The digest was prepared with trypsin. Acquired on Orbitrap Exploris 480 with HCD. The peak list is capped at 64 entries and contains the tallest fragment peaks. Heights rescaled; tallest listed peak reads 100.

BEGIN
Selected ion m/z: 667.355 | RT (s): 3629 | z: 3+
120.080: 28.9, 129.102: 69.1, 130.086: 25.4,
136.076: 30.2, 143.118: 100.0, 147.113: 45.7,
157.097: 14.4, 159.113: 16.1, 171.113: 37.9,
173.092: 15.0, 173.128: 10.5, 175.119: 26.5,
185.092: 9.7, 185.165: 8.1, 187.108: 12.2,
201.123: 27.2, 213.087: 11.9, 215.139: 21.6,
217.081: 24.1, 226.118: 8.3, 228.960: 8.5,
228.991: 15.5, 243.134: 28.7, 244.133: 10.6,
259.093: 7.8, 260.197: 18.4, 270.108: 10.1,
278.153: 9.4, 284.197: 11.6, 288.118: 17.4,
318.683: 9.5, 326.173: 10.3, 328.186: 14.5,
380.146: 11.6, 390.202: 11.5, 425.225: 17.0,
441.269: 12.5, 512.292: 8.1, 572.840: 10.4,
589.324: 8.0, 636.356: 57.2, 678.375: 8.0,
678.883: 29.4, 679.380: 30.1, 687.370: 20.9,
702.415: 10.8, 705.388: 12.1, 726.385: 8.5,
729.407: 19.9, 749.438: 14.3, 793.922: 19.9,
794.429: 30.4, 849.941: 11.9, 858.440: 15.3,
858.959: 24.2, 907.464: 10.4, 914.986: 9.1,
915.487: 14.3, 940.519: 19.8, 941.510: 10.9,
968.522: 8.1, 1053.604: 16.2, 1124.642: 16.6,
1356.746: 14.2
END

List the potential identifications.
GVSVAESM(+15.99)VALTLVDHSLR 99%

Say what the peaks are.
y1: 175.119
y4: 512.292
y6: 726.385
y8: 940.519
y9: 1053.604
y10: 1124.642
y14(2+): 793.922
b2: 157.097
b3: 244.133
b3-18: 226.118
a2: 129.102
y14(2+) iso1: 794.429

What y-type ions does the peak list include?
y1, y4, y6, y8, y9, y10 and y14.

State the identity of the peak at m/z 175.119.
m/z 175.119 is y1: the last residue (R), charge 1+.

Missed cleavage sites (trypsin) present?
Zero.

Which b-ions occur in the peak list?
b2 and b3.